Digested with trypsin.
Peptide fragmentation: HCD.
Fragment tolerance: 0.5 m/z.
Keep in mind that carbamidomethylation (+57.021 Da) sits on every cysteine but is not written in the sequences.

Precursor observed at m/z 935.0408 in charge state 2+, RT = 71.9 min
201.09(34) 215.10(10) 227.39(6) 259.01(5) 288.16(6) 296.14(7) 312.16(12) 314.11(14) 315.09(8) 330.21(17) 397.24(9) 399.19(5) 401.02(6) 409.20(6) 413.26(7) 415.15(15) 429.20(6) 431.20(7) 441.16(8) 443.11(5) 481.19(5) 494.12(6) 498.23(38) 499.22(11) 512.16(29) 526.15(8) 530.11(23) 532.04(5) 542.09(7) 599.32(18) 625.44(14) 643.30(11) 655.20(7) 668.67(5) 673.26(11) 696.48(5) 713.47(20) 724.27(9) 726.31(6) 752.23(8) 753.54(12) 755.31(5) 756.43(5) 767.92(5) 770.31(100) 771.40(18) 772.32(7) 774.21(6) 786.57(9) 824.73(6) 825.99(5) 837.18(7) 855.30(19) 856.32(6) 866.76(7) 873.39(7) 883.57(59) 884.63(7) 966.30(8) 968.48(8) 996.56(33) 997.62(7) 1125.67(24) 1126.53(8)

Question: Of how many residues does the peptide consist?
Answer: Number of residues: 17.

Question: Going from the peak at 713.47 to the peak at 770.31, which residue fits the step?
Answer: The spacing of 56.84 matches glycine (G), whose residue mass is 57.02.

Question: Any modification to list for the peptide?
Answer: No.

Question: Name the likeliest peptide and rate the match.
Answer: TVITDITELIGNTPLLR
Conf.: secure

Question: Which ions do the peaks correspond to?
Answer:
201.09 b2
288.16 y2
296.14 b3-H2O
314.11 b3
397.24 b4-H2O
415.15 b4
481.19 y4-NH3
498.23 y4
499.22 y4 iso1
512.16 b5-H2O
530.11 b5
599.32 y5
625.44 b6-H2O
643.30 b6
713.47 y6
726.31 b7-H2O
770.31 y7
771.40 y7 iso1
855.30 b8-H2O
856.32 b8-H2O iso1
873.39 b8
883.57 y8
968.48 b9-H2O
996.56 y9
997.62 y9 iso1
1125.67 y10
1126.53 y10 iso1

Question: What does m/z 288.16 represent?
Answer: You are looking at y2 at m/z 288.16, which corresponds to the last 2 residues (LR), charge 1+.

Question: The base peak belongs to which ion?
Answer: m/z 770.31 corresponds to y7, i.e. the last 7 residues (GNTPLLR), charge 1+.

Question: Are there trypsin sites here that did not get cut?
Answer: Zero missed sites.